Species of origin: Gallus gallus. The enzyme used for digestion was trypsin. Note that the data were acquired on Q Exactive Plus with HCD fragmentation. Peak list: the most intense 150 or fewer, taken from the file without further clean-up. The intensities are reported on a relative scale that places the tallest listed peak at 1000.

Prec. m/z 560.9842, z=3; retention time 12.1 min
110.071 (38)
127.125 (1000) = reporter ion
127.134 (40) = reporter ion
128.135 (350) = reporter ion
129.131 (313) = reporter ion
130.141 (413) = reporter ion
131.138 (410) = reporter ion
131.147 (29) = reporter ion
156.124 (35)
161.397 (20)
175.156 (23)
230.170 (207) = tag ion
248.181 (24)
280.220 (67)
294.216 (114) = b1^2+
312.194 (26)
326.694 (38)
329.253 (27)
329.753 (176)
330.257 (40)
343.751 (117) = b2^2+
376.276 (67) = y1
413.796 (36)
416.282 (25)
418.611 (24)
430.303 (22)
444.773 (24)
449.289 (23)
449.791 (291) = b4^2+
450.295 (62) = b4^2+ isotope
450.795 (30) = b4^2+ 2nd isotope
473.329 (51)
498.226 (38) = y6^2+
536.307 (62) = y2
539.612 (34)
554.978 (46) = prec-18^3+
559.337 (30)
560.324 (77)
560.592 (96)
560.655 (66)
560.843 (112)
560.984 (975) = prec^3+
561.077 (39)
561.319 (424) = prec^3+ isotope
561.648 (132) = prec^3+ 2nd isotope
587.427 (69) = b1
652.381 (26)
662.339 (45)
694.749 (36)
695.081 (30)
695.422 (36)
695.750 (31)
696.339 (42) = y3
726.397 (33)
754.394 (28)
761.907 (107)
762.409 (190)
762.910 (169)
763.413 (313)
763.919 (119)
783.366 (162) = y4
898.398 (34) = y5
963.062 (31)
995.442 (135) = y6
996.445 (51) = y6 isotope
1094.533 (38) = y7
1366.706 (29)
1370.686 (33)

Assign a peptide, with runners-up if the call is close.
[TMT6plex]-K[TMT6plex]VPDSC[Carbamidomethyl]C[Carbamidomethyl]K[TMT6plex] (prob. 99%)

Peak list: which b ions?
b1, b2 and b4.

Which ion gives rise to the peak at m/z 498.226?
At m/z 498.226 the ion is y6^2+, which denotes the last 6 residues (PDSCCK), charge 2+.

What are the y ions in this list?
y1, y2, y3, y4, y5, y6 and y7.